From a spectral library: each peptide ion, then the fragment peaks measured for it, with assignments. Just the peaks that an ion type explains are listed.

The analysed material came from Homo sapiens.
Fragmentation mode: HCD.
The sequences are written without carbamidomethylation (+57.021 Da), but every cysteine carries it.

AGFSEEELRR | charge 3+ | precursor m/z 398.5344
[120.081, 54] "imm F",[129.066, 9] "b2",[175.119, 17] "y1",[177.102, 11] "internal GF-CO",
[189.087, 4] "internal SE-CO",[199.073, 11] "internal SE-H2O",[205.098, 2] "internal GF",[207.113, 5] "internal FS-CO",
[217.082, 2] "internal SE",[222.656, 5] "y3^2+",[235.108, 2] "internal FS",[287.176, 5] "y4^2+",
[351.697, 13] "y5^2+",[355.849, 2] "y8^3+",[407.213, 3] "y6-H2O^2+",[416.219, 17] "y6^2+",
[444.304, 4] "y3",[450.725, 2] "y7-H2O^2+",[459.735, 100] "y7^2+",[524.265, 2] "y8-H2O^2+",
[533.269, 51] "y8^2+",[552.777, 7] "y9-H2O^2+",[556.322, 2] "y4-NH3",[561.780, 94] "y9^2+",
[685.363, 8] "y5-NH3",[814.410, 1] "y6-NH3",[901.436, 7] "y7-NH3"
Estimated confidence: 0.99

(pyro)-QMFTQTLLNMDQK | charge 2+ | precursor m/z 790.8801
[120.081, 72] "imm F",[147.113, 9] "y1",[221.129, 11] "internal FT-CO",[230.115, 20] "internal TQ",
[231.113, 9] "internal FT-H2O",[249.123, 8] "internal FT",[257.160, 9] "y2-H2O",[258.145, 44] "y2-NH3",
[275.172, 37] "y2",[390.148, 35] "b3",[390.199, 19] "y3",[473.187, 34] "b4-H2O",
[491.196, 44] "b4",[521.239, 34] "y4",[536.777, 10] "y9-H2O^2+",[635.278, 57] "y5",
[702.295, 69] "b6-H2O",[720.307, 11] "b6",[748.365, 64] "y6",[861.447, 40] "y7",
[962.498, 100] "y8",[1073.539, 18] "y9-NH3"
Estimated confidence: 0.99

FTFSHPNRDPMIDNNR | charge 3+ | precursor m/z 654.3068
[110.072, 31] "imm H",[120.081, 63] "imm F",[175.119, 22] "y1",[221.129, 31] "a2",
[231.113, 9] "b2-H2O",[249.124, 15] "b2",[378.181, 6] "b3-H2O",[403.205, 20] "y3",
[483.232, 10] "internal PNRD",[518.237, 7] "y4",[551.759, 7] "b9^2+",[571.603, 7] "y14^3+",
[592.286, 6] "a5",[605.285, 13] "y15^3+",[620.287, 7] "b5",[631.317, 7] "y5",
[662.808, 6] "y11-NH3^2+",[671.321, 100] "y11^2+",[739.850, 25] "y12^2+",[783.366, 33] "y13^2+",
[856.901, 44] "y14^2+",[859.411, 35] "y7",[907.425, 11] "y15^2+"
Estimated confidence: 0.99

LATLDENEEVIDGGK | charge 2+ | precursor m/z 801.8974
[129.102, 9] "y1-H2O",[130.086, 6] "y1-NH3",[147.113, 11] "y1",[157.133, 37] "a2",
[173.092, 11] "internal AT",[185.128, 68] "b2",[187.144, 59] "internal TL-CO",[197.128, 5] "internal TL-H2O",
[204.134, 8] "y2",[215.139, 21] "internal TL",[229.118, 8] "internal LD",[245.076, 8] "internal DE",
[261.156, 45] "y3",[268.165, 45] "b3-H2O",[286.176, 63] "b3",[312.156, 5] "internal TLD-H2O",
[330.166, 20] "internal TLD",[358.164, 7] "internal LDE",[376.182, 63] "y4",[381.250, 14] "b4-H2O",
[401.204, 7] "internal ATLD",[471.256, 5] "y5-H2O",[472.203, 6] "internal LDEN",[489.266, 54] "y5",
[496.277, 8] "b5-H2O",[514.290, 5] "b5",[588.334, 26] "y6",[625.320, 6] "b6-H2O",
[659.313, 5] "y12^2+",[700.830, 6] "y13-H2O^2+",[701.327, 7] "y13-NH3^2+",[717.378, 26] "y7",
[736.347, 5] "y14-H2O^2+",[736.851, 6] "y14-H2O^2+ isotope",[792.890, 10] "parent-H2O^2+",[846.419, 21] "y8",
[943.443, 6] "y9-NH3",[960.462, 42] "y9",[1071.493, 11] "y10-H2O",[1089.506, 39] "y10",
[1186.531, 7] "y11-H2O",[1187.514, 10] "y11-NH3",[1204.532, 100] "y11",[1317.613, 31] "y12",
[1418.668, 21] "y13"
Estimated confidence: 0.99

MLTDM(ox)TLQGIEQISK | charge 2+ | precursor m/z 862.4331
[129.102, 17] "y1-H2O",[130.086, 7] "y1-NH3",[147.113, 15] "y1",[171.112, 6] "internal GI",
[217.137, 82] "a2",[234.145, 71] "y2",[245.131, 38] "b2",[347.228, 34] "y3",
[364.116, 10] "internal TDM(ox)",[475.285, 13] "y4",[604.326, 72] "y5",[774.434, 100] "y7",
[853.434, 13] "parent-H2O^2+",[853.924, 34] "parent-NH3^2+",[885.460, 47] "y8-NH3",[902.484, 58] "y8",
[998.527, 13] "y9-NH3",[1015.571, 48] "y9",[1116.615, 43] "y10",[1378.662, 12] "y12"
Estimated confidence: 0.99

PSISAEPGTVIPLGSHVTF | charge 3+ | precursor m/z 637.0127
[110.072, 7] "imm H",[120.082, 8] "imm F",[166.088, 8] "y1",[183.150, 11] "internal IP-CO",
[185.093, 6] "b2",[211.145, 5] "internal IP",[237.136, 9] "internal HV",[238.120, 19] "internal PGT-H2O",
[256.131, 7] "internal PGT",[267.135, 12] "y2",[280.167, 8] "b3-H2O",[282.121, 9] "internal GSH",
[298.178, 5] "b3",[338.186, 4] "internal HVT",[355.200, 10] "internal PGTV",[367.203, 4] "b4-H2O",
[381.188, 11] "internal GSHV",[385.214, 5] "b4",[420.225, 6] "y8-H2O^2+",[429.232, 25] "y8^2+",
[438.240, 7] "b5-H2O",[456.248, 7] "b5",[492.260, 41] "internal PLGSH",[503.263, 7] "y4",
[557.299, 5] "a6",[567.279, 18] "b6-H2O",[585.292, 53] "b6",[590.294, 4] "y5",
[591.329, 52] "internal PLGSHV",[647.318, 13] "y6",[739.367, 9] "b8",[760.404, 8] "y7",
[822.405, 47] "b9-H2O",[839.450, 7] "y8-H2O",[840.418, 29] "b9",[857.457, 100] "y8",
[921.472, 20] "b10-H2O",[939.484, 29] "b10",[970.536, 8] "y9",[1052.561, 5] "b11"
Estimated confidence: 0.99